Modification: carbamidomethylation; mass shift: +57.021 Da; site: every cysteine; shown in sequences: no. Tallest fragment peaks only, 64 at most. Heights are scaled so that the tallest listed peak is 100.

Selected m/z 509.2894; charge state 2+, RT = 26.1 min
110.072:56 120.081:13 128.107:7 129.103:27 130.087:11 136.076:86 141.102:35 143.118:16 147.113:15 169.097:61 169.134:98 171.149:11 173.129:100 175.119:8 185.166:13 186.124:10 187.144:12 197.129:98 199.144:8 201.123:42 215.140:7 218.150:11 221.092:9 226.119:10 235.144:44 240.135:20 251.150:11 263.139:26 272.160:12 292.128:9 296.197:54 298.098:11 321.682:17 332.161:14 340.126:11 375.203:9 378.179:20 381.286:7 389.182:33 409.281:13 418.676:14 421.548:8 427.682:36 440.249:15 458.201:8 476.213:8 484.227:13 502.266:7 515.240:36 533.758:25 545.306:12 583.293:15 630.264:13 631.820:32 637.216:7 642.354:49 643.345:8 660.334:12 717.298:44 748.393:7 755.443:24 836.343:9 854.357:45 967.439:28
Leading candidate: YVLPQLER [65%]
Matched peaks:
110.072 56 n/a
120.081 13 n/a
128.107 7 n/a
129.103 27 n/a
130.087 11 n/a
136.076 86 immonium Y
141.102 35 n/a
143.118 16 n/a
147.113 15 n/a
169.097 61 n/a
169.134 98 n/a
171.149 11 n/a
173.129 100 n/a
175.119 8 y1
185.166 13 n/a
186.124 10 n/a
187.144 12 n/a
197.129 98 n/a
199.144 8 n/a
201.123 42 n/a
215.140 7 n/a
218.150 11 n/a
221.092 9 n/a
226.119 10 n/a
235.144 44 a2
240.135 20 n/a
251.150 11 n/a
263.139 26 b2
272.160 12 n/a
292.128 9 n/a
296.197 54 n/a
298.098 11 n/a
321.682 17 y5^2
332.161 14 n/a
340.126 11 n/a
375.203 9 n/a
378.179 20 n/a
381.286 7 n/a
389.182 33 n/a
409.281 13 n/a
418.676 14 n/a
421.548 8 n/a
427.682 36 n/a
440.249 15 n/a
458.201 8 n/a
476.213 8 n/a
484.227 13 n/a
502.266 7 n/a
515.240 36 n/a
533.758 25 n/a
545.306 12 y4
583.293 15 n/a
630.264 13 n/a
631.820 32 n/a
637.216 7 n/a
642.354 49 y5
643.345 8 n/a
660.334 12 n/a
717.298 44 n/a
748.393 7 n/a
755.443 24 y6
836.343 9 n/a
854.357 45 n/a
967.439 28 n/a

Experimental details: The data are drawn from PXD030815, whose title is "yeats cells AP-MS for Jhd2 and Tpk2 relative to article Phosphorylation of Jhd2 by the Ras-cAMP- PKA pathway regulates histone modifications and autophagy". In terms of species, the sample is from Saccharomyces cerevisiae. The sample: material: affinity-purified protein complexes from cell lysate; medium: YPD rich medium; time: grown to OD600 1.0; extract: anti-FLAG or IgG bead affinity purification, on-bead trypsin digest. Digested with trypsin. Spectra from Q Exactive HF, fragmentation method HCD.